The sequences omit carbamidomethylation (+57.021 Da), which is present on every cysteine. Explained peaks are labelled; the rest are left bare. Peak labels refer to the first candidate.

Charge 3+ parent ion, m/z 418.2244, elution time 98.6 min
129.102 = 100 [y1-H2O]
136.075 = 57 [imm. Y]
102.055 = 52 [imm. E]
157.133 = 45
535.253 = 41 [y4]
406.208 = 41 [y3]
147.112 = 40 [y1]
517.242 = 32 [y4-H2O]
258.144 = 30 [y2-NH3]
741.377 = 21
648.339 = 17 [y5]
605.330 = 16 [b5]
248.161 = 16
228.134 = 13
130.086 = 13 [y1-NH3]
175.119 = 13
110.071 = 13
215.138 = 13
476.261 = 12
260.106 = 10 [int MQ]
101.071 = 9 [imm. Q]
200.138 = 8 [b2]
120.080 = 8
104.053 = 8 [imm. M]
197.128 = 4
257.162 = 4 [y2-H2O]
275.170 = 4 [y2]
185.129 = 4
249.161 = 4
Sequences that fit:
1) AKLYELEMQK	99%
Modified residues: none; Calculated monoisotopic mass: 1251.6533 Da; Source protein: Peptide chain release factor 2 (prfB, A0A140FW22); Position in protein: 292-301; Measured neutral mass: 1251.651 Da; Order taken from the database: A1-K2, L3-E5

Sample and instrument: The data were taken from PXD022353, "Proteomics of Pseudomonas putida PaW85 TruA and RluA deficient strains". Sample organism: Pseudomonas putida KT2440. Experimental condition: strain: PaW85 (KT2440 isogenic); material: whole cells; genotype: truA deletion; medium: M9 glucose + casamino acids; time: mid-log phase. The protein sample was treated with trypsin for digestion. Source instrument: LTQ Orbitrap XL.